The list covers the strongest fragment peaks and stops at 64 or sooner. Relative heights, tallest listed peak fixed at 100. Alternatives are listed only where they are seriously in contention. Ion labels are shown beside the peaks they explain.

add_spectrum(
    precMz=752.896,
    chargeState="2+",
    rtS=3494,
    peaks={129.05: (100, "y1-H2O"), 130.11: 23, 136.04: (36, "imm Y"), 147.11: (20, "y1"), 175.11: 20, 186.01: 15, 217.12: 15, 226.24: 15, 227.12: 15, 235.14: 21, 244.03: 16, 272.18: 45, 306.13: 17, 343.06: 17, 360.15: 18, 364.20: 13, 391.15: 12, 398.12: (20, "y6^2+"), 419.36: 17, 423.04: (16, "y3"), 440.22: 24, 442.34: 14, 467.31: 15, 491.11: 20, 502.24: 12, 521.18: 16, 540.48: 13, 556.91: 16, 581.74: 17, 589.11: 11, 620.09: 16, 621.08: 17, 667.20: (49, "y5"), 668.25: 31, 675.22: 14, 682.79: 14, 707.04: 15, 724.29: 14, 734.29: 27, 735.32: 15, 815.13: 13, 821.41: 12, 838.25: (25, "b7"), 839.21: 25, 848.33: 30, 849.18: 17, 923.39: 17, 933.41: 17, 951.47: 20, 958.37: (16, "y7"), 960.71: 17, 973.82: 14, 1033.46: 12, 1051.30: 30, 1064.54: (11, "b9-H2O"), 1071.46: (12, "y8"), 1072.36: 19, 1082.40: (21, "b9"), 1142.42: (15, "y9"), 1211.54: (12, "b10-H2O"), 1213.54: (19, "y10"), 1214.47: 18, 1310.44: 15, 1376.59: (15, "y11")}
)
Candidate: KYAALYQPFFEK
How sure: firm
Alternative assignments: none close
PTMs: none | Molecular formula: C75H105N15O18 | Share of listed intensity explained: 31% | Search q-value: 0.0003

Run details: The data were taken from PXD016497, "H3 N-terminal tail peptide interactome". Organism: Xenopus laevis. Experimental condition: material: egg extract; extract: biotinylated H3.3 N-terminal tail peptide pull-down, streptavidin beads. The sample was digested using trypsin. Mass spectrometer Orbitrap Fusion, fragmentation HCD. MS2 resolution: low (0.5 m/z tolerance).